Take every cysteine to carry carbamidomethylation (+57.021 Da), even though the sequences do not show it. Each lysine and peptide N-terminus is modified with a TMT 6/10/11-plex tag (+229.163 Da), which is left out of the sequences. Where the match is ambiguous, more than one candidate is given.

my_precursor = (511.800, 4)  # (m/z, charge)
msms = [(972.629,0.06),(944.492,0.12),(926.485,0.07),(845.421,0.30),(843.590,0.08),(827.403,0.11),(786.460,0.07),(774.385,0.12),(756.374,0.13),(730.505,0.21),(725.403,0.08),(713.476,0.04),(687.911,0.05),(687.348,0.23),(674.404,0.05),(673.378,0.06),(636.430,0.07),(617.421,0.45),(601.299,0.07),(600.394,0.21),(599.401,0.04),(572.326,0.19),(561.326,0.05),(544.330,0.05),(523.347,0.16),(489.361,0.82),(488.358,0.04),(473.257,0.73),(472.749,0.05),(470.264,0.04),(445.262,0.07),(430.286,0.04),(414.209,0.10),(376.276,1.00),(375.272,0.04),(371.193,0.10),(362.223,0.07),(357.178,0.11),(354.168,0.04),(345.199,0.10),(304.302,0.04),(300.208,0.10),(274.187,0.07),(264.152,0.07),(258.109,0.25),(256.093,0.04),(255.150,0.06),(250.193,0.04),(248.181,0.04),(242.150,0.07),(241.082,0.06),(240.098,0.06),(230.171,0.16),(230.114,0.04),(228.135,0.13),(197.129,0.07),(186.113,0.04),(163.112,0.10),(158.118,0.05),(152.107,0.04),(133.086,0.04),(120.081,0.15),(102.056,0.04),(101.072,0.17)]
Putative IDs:
- DQVDSAVQELLQLK (0.99)
Chemical formula: C84[13C]8H156N20[15N]2O29
Theoretical neutral mass: 2043.1618 Da
Explained intensity: 74%
Bond coverage: 13 of 13
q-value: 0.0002
Residues the ladder does not order: none
Fragment ions:
- 376.28: y1
- 489.36: y2
- 473.26: b2
- 617.42: y3
- 845.42: b6
- 258.11: int QE
- 687.35: b4
- 600.39: y3-NH3
- 730.51: y4
- 572.33: b3
- 101.07: imm Q
- 230.17: cleaved tag
- 228.14: int QV
- 756.37: b5-H2O
- 774.39: b5
- 944.49: b7
- 357.18: int VQE
- 371.19: int QEL
- 345.20: b1
- 843.59: y5
- 786.46: y12^2
- 242.15: int LQ
- 926.49: b7-H2O
- 445.26: a2
- 972.63: y6
- 240.10: int QE-H2O
- 544.33: a3
- 470.26: int VQEL
- 230.11: int QE-CO
- 102.06: imm E
- 713.48: y4-NH3

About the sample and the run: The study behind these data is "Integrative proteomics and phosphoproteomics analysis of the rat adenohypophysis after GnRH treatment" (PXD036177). Organism: Rattus norvegicus. Sample conditions: material: adenohypophysis; multiplexed conditions: negative control and GnRH (gonadorelin) treated. Proteolysis was carried out with trypsin. Tandem mass spectra were obtained on Q Exactive HF by means of HCD fragmentation.